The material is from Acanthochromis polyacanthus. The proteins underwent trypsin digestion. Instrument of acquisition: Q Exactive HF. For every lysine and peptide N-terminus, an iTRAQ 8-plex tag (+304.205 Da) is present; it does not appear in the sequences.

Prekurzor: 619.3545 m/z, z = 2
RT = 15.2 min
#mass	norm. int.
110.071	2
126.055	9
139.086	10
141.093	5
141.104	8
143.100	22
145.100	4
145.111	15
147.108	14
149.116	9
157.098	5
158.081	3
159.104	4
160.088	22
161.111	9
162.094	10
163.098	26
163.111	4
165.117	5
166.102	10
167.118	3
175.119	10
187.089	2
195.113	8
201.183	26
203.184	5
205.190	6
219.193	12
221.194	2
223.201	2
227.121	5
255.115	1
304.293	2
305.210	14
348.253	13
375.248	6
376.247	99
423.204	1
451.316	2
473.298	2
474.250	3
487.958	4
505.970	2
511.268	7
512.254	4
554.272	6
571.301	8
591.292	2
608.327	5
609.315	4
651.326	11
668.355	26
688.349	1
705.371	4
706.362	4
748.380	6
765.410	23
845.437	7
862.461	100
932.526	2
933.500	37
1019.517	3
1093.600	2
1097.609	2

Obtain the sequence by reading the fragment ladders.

Precursor at m/z 619.3545 and 2+, hence neutral mass 1236.694 Da.

The y ions, taken from the C-terminus, build up from water plus a proton (19.018):
y1 175.119: +156.101 = R
y? 474.250: +299.131 = a stretch of undetermined residues
y? 571.301: +97.051 = P
y? 668.355: +97.054 = P
y? 765.410: +97.055 = P
y? 862.461: +97.051 = P
End of the y ladder to MH+: 375.24 = A with the terminal +304.21

Beginning at a proton (1.007), read the b ions from the N-terminus:
b1 376.247: +375.240 = A with the terminal +304.21
b2 473.298: +97.051 = P

These steps get as far as APPPP<gap 299.131>R, leaving the gaps open.

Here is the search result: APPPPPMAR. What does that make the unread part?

- PMA: calculated 299.130, observed 299.131
Its calculated mass is 1236.696 Da, and the precursor gives 1236.694.

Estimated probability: 99%
What each peak is: 175.119 (y1), 474.250 (y4), 571.301 (y5), 668.355 (y6), 765.410 (y7), 862.461 (y8), 376.247 (b1), 473.298 (b2), 554.272 (y5-NH3), 651.326 (y6-NH3), 748.380 (y7-NH3), 845.437 (y8-NH3), 348.253 (a1), 167.118 (int PP-CO), 195.113 (int PP), 423.204 (int PPPM), 591.292 (int PPPPMA), 305.210 (tag ion)